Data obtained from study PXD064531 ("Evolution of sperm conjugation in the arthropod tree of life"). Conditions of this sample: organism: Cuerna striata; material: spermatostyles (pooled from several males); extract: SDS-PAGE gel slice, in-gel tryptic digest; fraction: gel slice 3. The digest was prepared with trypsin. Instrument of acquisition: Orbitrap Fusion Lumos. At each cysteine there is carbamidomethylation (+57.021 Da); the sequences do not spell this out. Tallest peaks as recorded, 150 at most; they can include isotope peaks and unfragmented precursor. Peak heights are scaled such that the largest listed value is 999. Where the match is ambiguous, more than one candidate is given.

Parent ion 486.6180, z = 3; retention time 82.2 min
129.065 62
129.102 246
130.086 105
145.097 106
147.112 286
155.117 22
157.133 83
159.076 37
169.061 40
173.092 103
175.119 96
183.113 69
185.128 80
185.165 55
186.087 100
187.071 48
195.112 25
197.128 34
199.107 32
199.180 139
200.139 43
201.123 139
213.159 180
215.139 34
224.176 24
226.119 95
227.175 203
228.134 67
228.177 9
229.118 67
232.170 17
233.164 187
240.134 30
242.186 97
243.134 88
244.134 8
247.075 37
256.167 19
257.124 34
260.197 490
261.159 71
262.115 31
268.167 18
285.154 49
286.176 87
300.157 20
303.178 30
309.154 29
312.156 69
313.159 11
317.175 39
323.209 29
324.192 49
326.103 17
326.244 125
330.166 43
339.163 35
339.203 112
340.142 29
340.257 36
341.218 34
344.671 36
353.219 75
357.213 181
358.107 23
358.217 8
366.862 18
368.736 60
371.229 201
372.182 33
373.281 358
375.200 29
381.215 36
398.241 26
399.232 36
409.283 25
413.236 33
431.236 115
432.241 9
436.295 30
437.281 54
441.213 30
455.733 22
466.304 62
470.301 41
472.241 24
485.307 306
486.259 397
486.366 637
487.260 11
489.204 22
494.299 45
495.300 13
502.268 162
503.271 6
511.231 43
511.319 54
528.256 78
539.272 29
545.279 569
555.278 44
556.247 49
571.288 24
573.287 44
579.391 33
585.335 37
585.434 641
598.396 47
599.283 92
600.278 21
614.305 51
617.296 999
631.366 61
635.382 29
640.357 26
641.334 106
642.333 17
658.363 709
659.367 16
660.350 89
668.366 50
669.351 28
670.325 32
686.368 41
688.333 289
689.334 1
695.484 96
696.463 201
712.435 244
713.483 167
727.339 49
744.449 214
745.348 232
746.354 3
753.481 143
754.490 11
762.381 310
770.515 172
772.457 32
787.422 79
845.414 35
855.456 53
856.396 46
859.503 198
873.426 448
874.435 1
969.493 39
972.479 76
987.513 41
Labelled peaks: 147.112 is y1 +K; 260.197 is y2 +L; 373.281 is y3 +L; 585.434 is y5 +VL; 713.483 is y6 +Q; 770.515 is y7 +G; 242.186 is b2 +KL; 371.229 is b3 +E; 502.268 is b4 +M; 617.296 is b5 +D; 309.154 is b5^2; 688.333 is b6 +A; 344.671 is b6^2; 745.348 is b7 +G; 873.426 is b8 +Q; 972.479 is b9 +V; 129.102 is y1-18; 130.086 is y1-17; 696.463 is y6-17; 753.481 is y7-17; 224.176 is b2-18; 353.219 is b3-18; 599.283 is b5-18; 600.278 is b5-17; 670.325 is b6-18; 727.339 is b7-18; 856.396 is b8-17; 845.414 is a8; 129.065 is AG internal; 159.076 is DA-28 internal; 185.165 is VL-28 internal; 186.087 is GQ internal; 187.071 is DA internal; 199.180 is LL-28 internal; 200.139 is QV-28 internal; 213.159 is VL internal; 215.139 is LE-28 internal; 227.175 is LL internal; 228.134 is QV internal; 243.134 is LE internal; 247.075 is MD internal; 257.124 is AGQ internal; 285.154 is GQV internal; 326.244 is VLL internal; 340.257 is LLL internal; 341.218 is QVL internal; 398.241 is GQVL internal; 489.204 is LEMD internal; 228.177 is LL internal+i; 503.271 is b4+i; 689.334 is b6+i; 746.354 is b7+i; 754.490 is y7-17+i; 874.435 is b8+i
Assignment: KLEMDAGQVLLLK [99%]
Modifications: none
Calculated mass: 1456.8323 Da
Mass error: -0.1 ppm
Bond coverage: 11 of 12
From protein: Uncharacterized protein (g.1235, A0A1B6H1B5)
Residues: 35-47
Neutral mass: 1456.832 Da
Apparently also in the isolation window: TALAIDTIINQQR, 3+, precursor 486.28. Ions: 173.092 is b2; 175.119 is y1; 286.176 is b3; 303.178 is y2; 357.213 is b4; 431.236 is y3; 470.301 is b5; 545.279 is y4; 658.363 is y5; 686.368 is b7